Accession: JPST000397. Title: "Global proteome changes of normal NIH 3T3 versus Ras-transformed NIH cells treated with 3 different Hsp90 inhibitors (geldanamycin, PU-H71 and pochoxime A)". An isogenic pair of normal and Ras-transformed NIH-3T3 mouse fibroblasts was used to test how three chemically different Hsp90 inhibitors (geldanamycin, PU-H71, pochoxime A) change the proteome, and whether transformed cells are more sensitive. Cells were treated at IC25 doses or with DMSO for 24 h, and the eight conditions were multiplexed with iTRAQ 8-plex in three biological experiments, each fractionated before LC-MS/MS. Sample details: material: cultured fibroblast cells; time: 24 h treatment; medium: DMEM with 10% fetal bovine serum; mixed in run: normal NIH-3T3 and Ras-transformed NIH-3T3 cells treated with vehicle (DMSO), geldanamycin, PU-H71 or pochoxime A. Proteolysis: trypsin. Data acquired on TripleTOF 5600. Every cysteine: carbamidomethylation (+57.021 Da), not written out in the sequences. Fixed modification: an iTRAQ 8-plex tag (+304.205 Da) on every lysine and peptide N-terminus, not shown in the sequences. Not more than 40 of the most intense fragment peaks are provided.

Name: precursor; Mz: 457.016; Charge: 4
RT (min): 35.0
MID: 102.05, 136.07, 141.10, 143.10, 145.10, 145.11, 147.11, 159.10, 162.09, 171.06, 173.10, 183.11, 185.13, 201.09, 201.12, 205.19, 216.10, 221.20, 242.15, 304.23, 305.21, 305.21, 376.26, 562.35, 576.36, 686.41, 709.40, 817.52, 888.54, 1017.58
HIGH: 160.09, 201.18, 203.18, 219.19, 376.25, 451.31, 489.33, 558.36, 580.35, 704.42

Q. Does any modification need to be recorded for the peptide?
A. Nope.

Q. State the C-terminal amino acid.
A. Lysine, i.e. K.

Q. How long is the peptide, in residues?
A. 11 residues long.

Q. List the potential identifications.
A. ALSQLAEVEEK (99%)

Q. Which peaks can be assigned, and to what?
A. 451.31 -> y1 | 580.35 -> y2 | 709.40 -> y3 | 376.25 -> b1 | 489.33 -> b2 | 576.36 -> b3 | 704.42 -> b4 | 817.52 -> b5 | 888.54 -> b6 | 1017.58 -> b7 | 562.35 -> y2-H2O | 558.36 -> b3-H2O | 686.41 -> b4-H2O | 183.11 -> LS-H2O internal | 201.09 -> AE internal | 201.12 -> LS internal | 216.10 -> SQ internal | 242.15 -> QL internal | 102.05 -> imm(E) | 305.21 -> cleaved tag

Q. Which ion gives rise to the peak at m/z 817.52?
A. m/z 817.52 represents b5, namely the first 5 residues (ALSQL), charge 1+.

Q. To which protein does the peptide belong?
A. Sorting nexin-2 (Snx2, Q9CWK8), residues 363 to 373; number of other genes with the same peptide: 1.